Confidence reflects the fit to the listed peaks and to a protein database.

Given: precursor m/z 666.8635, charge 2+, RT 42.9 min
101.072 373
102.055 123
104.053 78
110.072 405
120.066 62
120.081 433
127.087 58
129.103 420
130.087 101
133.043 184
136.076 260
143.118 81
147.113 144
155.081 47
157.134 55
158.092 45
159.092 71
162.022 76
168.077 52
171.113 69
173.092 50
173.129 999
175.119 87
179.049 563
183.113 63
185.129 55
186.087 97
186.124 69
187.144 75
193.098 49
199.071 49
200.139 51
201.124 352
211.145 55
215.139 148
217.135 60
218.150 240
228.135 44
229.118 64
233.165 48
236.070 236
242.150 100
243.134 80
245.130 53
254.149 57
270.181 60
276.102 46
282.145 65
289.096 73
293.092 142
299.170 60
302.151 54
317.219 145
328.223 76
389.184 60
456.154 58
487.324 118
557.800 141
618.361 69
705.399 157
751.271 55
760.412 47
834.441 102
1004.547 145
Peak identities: immonium Q at 101.072; immonium E at 102.055; immonium M at 104.053; y(1)-H2O at 129.103; y(1)-NH3 at 130.087; y(1) at 147.113; a(2) at 173.129; b(2)-H2O at 183.113; y(2)-H2O at 200.139; b(2) at 201.124; y(2) at 218.150; int(GLV) at 270.181; int(SMG) at 276.102; int(LQG) at 299.170; int(MGL) at 302.151; y(3) at 317.219; int(SMGL) at 389.184; y(5) at 487.324; y(11)-H2O++ at 557.800; y(6) at 618.361; y(7) at 705.399; y(8) at 834.441; y(10) at 1004.547
Leading candidate: SLQGLESMGLVAK
Probability: 99%
Alternatives: none
Molecular formula: C57H101N15O19S
Theoretical neutral mass: 1331.7119 Da
Precursor error: +0.4 ppm
Bond coverage: 9 of 12
Stretches of unproven order: S1-L2, G4-L5, G9-L10

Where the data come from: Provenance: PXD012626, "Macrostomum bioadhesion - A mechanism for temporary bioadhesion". In terms of species, the sample is from Macrostomum lignano. Sample conditions: strain: DV1. The protease here was trypsin. Data were collected with HCD fragmentation on Q Exactive.